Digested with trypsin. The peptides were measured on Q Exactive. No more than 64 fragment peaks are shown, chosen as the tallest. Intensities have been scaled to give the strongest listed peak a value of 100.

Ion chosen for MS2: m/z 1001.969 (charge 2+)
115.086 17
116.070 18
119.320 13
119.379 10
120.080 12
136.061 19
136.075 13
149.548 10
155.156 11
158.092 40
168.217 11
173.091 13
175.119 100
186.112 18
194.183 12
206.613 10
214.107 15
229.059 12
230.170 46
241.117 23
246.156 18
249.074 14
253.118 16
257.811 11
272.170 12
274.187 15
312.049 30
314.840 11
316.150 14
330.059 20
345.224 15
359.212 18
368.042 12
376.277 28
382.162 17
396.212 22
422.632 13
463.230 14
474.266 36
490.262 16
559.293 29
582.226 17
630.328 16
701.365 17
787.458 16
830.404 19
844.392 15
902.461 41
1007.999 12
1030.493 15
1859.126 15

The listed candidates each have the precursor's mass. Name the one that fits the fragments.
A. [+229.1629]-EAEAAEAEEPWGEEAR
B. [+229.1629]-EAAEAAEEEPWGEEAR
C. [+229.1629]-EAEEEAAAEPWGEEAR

[+229.1629]-EAEAAEAEEPWGEEAR, labeled A. Ion types: b and y; matched: 9 for A, 7 for B and 6 for C.

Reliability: high, 90%
Ion assignments:
175.12	y1
230.17	tag ion
158.09	y1-NH3
559.29	b3
830.40	b6
359.21	b1
246.16	y2
701.37	b5
630.33	b4
844.39	y7
1030.49	b8